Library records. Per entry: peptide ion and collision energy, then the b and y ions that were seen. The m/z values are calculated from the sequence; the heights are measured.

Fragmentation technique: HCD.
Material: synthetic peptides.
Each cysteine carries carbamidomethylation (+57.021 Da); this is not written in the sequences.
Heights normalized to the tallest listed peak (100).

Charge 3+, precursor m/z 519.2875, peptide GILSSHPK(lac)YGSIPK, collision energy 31
147.11; 51 "y1"
171.11; 31 "b2"
244.17; 100 "y2"
284.20; 2 "b3"
357.25; 3 "y3"
444.28; 1 "y4"
458.26; 4 "b5"
481.27; 9 "y8²⁺"
501.30; 80 "y5"
549.80; 9 "y9²⁺"
593.32; 16 "y10²⁺"
636.83; 19 "y11²⁺"
664.37; 5 "y6"
693.37; 67 "y12²⁺"
864.48; 6 "y7"
961.54; 29 "y8"
1098.59; 1 "y9"

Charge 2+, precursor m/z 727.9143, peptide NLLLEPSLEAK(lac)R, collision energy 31
175.12; 64 "y1"
228.13; 66 "b2"
341.22; 100 "b3"
375.24; 16 "y2"
388.22; 6 "y6²⁺"
436.75; 12 "y7²⁺"
446.27; 4 "y3"
454.30; 24 "b4"
501.27; 12 "y8²⁺"
575.31; 11 "y4"
583.34; 15 "b5"
614.35; 7 "y10²⁺"
688.40; 1 "y5"
872.48; 87 "y7"
1001.53; 22 "y8"
1080.59; 2 "b10"
1114.61; 31 "y9"
1227.69; 16 "y10"

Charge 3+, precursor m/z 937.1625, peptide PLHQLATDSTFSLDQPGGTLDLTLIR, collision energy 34
175.12; 12 "y1"
211.14; 2 "b2"
288.20; 4 "y2"
348.20; 4 "b3"
381.22; 1 "b7²⁺"
401.29; 3 "y3"
438.73; 3 "b8²⁺"
476.26; 9 "b4"
482.25; 2 "b9²⁺"
502.33; 7 "y4"
532.77; 2 "b10²⁺"
578.34; 16 "y11²⁺"
589.35; 11 "b5"
615.42; 21 "y5"
649.82; 3 "b12²⁺"
660.38; 12 "b6"
730.45; 12 "y6"
761.43; 5 "b7"
763.88; 2 "b14²⁺"
843.53; 10 "y7"
876.46; 11 "b8"
944.58; 6 "y8"
963.49; 6 "b9"
1001.60; 12 "y9"
1058.62; 25 "y10"
1064.54; 8 "b10"
1155.67; 100 "y11"
1211.61; 6 "b11"
1283.73; 7 "y12"
1298.64; 6 "b12"
1398.76; 10 "y13"
1411.72; 2 "b13"
1511.84; 2 "y14"
1526.75; 5 "b14"
1598.87; 2 "y15"
1654.81; 4 "b15"

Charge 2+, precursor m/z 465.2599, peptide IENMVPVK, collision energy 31
147.11; 45 "y1"
243.13; 48 "b2"
246.18; 5 "y2"
287.18; 1 "y5²⁺"
343.23; 100 "y3"
344.20; 1 "y6²⁺"
357.18; 11 "b3"
408.72; 1 "y7²⁺"
442.30; 12 "y4"
488.22; 4 "b4"
573.34; 4 "y5"
587.29; 6 "b5"
684.34; 1 "b6"
687.39; 46 "y6"
783.41; 2 "b7"
816.43; 37 "y7"

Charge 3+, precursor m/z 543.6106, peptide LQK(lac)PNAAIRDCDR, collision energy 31
175.12; 100 "y1"
242.15; 81 "b2"
290.15; 8 "y2"
442.27; 28 "b3"
590.33; 10 "b10²⁺"
724.40; 7 "b6"
908.52; 1 "b8"

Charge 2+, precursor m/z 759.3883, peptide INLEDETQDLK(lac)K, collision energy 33
147.11; 34 "y1"
228.13; 100 "b2"
341.22; 16 "b3"
347.23; 23 "y2"
575.34; 9 "y4"
585.29; 14 "b5"
804.45; 13 "y6"
1048.52; 29 "y8"
1177.56; 20 "y9"
1290.64; 19 "y10"
1404.69; 9 "y11"

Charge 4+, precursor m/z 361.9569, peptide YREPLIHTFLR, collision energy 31
160.59; 7 "b2²⁺"
175.12; 71 "y1"
218.14; 1 "y3²⁺"
225.11; 9 "b3²⁺"
268.66; 3 "y4²⁺"
273.64; 20 "b4²⁺"
288.20; 100 "y2"
320.17; 26 "b2"
337.19; 44 "y5²⁺"
337.52; 3 "b8³⁺"
386.72; 1 "b6²⁺"
393.73; 34 "y6²⁺"
427.92; 5 "y10³⁺"
435.27; 14 "y3"
449.21; 26 "b3"
450.28; 22 "y7²⁺"
498.80; 23 "y8²⁺"
536.32; 61 "y4"
546.27; 17 "b4"
563.32; 1 "y9²⁺"
659.35; 1 "b5"
673.38; 24 "y5"
786.46; 2 "y6"

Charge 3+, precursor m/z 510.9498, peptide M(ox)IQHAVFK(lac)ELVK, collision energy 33
147.11; 50 "y1"
246.18; 18 "y2"
261.13; 3 "b2"
263.63; 13 "b4²⁺"
299.14; 6 "b5²⁺"
359.27; 18 "y3"
389.19; 9 "b3"
418.25; 11 "y6²⁺"
467.78; 3 "y7²⁺"
488.31; 34 "y4"
526.24; 15 "b4"
571.83; 12 "y9²⁺"
597.28; 22 "b5"
688.42; 45 "y5"
692.40; 3 "y11²⁺"
692.87; 9 "b11²⁺"
696.35; 10 "b6"
835.49; 100 "y6"
843.42; 9 "b7"
934.56; 29 "y7"
1005.60; 22 "y8"
1142.66; 4 "y9"
1172.58; 3 "b9"

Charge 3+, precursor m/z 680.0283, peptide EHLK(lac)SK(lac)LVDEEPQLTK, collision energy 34
147.11; 27 "y1"
248.16; 13 "y2"
267.11; 21 "b2"
361.24; 18 "y3"
380.19; 24 "b3"
434.23; 18 "b6²⁺"
489.30; 14 "y4"
580.31; 34 "b4"
586.36; 100 "y5"
667.34; 23 "b5"
686.37; 8 "y11²⁺"
715.40; 17 "y6"
844.44; 20 "y7"
867.46; 55 "b6"
959.47; 89 "y8"
980.54; 38 "b7"
1058.54; 35 "y9"

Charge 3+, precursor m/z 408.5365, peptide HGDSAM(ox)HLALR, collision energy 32
175.12; 51 "y1"
195.09; 21 "b2"
199.08; 2 "b4²⁺"
234.60; 2 "b5²⁺"
236.67; 1 "y4²⁺"
288.20; 12 "y2"
305.20; 48 "y5²⁺"
308.11; 4 "b6²⁺"
310.11; 10 "b3"
359.24; 99 "y3"
376.64; 38 "b7²⁺"
378.71; 6 "y6²⁺"
397.15; 9 "b4"
414.23; 5 "y7²⁺"
433.18; 9 "b8²⁺"
457.75; 15 "y8²⁺"
468.18; 46 "b5"
468.70; 7 "b9²⁺"
472.32; 100 "y4"
515.26; 6 "y9²⁺"
543.77; 17 "y10²⁺"
609.38; 51 "y5"
615.22; 28 "b6"
752.28; 5 "b7"
756.42; 2 "y6"
827.46; 1 "y7"